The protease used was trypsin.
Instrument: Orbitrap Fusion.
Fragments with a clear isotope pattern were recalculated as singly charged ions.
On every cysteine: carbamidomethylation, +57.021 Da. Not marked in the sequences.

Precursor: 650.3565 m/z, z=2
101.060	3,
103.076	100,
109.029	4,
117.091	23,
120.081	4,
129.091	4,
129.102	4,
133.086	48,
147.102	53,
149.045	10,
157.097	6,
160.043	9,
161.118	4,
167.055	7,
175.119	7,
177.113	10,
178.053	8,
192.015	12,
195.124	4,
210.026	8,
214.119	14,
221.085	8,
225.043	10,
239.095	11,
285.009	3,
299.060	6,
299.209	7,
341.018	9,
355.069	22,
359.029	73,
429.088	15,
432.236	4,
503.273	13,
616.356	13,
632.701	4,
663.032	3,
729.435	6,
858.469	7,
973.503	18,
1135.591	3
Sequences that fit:
1. VGGLDELIAAWR | confident, 99%
Modifications: none
Molecular formula: C59H94N16O17
Precursor error: +0.1 ppm
Intensity explained: 15%
Order not fixed by the main ion series: V1-G2, D5-E6, A10-W11
Peak labels: y8 973.503 | b3 214.119 | y5 616.356 | y4 503.273 | y1 175.119 | b2 157.097 | y6 729.435 | a2 129.102 | y3 432.236